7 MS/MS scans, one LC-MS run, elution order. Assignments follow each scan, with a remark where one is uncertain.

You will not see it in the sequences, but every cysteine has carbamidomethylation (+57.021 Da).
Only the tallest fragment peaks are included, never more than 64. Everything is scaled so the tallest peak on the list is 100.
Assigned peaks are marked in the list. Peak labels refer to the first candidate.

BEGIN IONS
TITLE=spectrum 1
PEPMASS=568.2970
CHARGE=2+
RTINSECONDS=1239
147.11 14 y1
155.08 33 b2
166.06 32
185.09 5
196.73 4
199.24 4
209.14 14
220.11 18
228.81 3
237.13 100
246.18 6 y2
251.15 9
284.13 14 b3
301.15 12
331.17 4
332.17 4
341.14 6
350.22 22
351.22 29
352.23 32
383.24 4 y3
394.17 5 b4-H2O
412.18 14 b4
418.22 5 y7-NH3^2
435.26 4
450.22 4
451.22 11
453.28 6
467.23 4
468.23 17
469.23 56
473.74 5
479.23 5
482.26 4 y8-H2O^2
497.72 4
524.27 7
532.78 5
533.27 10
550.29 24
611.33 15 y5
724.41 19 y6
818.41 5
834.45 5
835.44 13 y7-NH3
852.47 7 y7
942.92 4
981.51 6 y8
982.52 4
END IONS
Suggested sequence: [Delta:H(2)C(2)]-AGEQINNHVK (moderate)

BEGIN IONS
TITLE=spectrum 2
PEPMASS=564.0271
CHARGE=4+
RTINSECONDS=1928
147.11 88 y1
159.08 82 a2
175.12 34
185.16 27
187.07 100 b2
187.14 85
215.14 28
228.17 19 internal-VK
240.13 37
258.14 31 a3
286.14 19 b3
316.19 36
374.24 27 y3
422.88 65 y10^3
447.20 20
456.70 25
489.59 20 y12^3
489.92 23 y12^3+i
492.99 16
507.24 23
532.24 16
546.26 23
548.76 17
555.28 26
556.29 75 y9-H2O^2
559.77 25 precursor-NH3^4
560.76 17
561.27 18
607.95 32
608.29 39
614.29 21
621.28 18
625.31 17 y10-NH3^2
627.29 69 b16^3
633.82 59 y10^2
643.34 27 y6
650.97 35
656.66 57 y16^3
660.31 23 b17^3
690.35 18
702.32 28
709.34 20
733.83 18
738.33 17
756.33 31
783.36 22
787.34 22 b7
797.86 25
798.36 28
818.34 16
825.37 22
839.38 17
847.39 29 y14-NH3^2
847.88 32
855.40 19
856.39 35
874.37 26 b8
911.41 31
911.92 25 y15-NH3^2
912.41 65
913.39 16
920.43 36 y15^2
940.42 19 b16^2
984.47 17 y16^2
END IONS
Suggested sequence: DAVKEEDSLHW[Oxidation]QRPGDVQK (weak) / DAVKEEDSLHWQRP[Oxidation]GDVQK (very weak) / DAVKEEDSLH[Oxidation]WQRPGDVQK (very weak)

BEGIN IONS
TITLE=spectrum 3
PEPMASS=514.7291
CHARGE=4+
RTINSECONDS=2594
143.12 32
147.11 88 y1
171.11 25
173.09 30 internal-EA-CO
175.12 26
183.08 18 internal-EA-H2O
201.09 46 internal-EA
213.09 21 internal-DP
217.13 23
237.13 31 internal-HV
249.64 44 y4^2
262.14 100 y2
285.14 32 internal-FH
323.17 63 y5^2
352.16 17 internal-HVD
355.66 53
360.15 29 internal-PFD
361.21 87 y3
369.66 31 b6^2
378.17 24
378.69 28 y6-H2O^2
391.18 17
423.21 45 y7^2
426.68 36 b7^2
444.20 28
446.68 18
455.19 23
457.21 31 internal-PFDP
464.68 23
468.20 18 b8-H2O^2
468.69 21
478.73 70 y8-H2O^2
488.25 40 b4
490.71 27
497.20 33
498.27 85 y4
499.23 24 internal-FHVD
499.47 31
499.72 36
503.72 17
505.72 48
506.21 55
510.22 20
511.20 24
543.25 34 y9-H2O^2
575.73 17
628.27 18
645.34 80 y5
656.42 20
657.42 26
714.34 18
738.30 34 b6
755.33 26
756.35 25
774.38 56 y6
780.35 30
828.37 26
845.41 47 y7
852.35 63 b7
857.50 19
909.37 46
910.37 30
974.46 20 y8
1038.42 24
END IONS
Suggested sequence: KPFDPENTEEAEFHVDK plus an aluminium ion in place of three protons (+23.958 Da), site not determined (strong)

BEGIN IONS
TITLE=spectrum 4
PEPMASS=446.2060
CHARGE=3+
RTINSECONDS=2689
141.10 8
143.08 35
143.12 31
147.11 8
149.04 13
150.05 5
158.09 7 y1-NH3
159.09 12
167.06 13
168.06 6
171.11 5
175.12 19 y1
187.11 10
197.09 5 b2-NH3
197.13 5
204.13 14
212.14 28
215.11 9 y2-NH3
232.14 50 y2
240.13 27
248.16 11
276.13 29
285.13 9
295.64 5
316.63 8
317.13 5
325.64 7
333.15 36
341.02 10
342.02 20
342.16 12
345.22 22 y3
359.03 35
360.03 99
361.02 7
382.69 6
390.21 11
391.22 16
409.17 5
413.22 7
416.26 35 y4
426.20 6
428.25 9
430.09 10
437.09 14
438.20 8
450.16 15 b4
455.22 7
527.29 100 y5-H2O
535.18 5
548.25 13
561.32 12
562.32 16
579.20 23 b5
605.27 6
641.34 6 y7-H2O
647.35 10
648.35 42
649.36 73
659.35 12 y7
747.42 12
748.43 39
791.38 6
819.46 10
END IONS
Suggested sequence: VNPDEVGGEALGR with an aluminium ion in place of three protons (+23.958 Da) (unlocalised) (strong)

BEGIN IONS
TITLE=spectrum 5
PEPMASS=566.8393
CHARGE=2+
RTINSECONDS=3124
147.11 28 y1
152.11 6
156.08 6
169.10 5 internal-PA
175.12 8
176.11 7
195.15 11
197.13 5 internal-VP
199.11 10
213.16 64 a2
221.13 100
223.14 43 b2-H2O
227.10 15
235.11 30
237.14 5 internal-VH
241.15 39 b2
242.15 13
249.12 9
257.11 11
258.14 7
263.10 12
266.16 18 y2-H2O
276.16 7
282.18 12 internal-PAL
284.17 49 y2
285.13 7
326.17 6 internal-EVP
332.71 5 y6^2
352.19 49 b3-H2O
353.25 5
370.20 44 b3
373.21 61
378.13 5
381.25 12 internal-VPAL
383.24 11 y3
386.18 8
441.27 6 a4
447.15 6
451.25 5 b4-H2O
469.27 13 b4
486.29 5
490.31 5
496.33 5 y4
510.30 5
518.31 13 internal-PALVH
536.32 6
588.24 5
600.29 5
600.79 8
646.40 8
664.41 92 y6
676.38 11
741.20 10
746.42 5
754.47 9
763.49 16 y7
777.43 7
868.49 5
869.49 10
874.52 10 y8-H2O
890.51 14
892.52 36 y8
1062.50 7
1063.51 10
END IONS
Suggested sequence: [Delta:H(2)C(2)]-LTEVPALVHK (weak)

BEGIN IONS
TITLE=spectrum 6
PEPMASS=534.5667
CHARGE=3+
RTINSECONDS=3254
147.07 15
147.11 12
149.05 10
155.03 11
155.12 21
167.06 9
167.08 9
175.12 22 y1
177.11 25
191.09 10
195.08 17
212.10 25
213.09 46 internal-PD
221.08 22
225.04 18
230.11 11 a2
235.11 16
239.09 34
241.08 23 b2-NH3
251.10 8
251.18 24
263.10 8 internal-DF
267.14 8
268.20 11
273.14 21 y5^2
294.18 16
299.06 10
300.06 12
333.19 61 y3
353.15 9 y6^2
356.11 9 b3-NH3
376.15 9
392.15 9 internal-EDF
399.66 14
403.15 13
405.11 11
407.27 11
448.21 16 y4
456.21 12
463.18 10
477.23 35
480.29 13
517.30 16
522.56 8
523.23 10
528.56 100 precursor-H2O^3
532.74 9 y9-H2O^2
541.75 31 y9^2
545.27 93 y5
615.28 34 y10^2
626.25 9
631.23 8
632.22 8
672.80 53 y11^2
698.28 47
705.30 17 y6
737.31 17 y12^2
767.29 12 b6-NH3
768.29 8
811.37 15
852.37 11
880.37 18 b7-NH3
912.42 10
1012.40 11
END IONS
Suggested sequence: QEDFELLCPDGTR and a sodium ion in place of a proton (+21.982 Da), position not fixed by the fragments (strong)

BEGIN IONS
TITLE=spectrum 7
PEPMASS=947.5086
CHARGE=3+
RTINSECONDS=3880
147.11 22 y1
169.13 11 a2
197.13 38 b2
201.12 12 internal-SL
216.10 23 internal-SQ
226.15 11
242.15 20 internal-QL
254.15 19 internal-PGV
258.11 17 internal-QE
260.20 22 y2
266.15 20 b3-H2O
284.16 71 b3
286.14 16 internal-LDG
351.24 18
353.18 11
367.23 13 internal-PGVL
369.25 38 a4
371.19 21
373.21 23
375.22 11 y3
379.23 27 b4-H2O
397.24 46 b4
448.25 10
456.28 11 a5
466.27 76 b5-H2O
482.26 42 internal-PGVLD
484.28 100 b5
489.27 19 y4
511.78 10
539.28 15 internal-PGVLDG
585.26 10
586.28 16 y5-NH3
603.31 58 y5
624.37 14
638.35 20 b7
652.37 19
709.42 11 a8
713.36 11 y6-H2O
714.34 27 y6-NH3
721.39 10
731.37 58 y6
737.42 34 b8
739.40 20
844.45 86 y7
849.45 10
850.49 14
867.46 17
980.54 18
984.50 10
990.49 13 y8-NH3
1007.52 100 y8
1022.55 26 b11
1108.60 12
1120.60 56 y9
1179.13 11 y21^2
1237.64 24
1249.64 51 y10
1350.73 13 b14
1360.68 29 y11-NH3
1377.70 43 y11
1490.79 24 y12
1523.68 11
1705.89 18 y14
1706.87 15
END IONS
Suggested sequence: [Delta:H(2)C(2)]-LGSLSPGVLDGLSQLQELYLQNNDLK (strong)
Calculated monoisotopic mass: 2839.4967 Da
Bond coverage: 20 of 25

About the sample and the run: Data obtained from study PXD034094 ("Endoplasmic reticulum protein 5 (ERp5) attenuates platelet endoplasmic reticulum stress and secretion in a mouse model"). Sample from Mus musculus. The study asks how loss of the intracellular protein disulphide isomerase ERp5 (Pdia6) affects platelet ER stress and secretion, using mice with a platelet-specific ERp5 knockout (Pf4Cre+/ERp5fl/fl) and wild-type controls. Platelet lysates and thrombin-activated releasates were profiled by label-free proteomics. Experimental condition: genotype: wild type; material: platelet releasate; treatment: thrombin 0.5 U/ml; time: 5 min; sex: male. Proteins were digested with trypsin. The peptide ions were fragmented by HCD; the mass spectrometer was Q Exactive HF.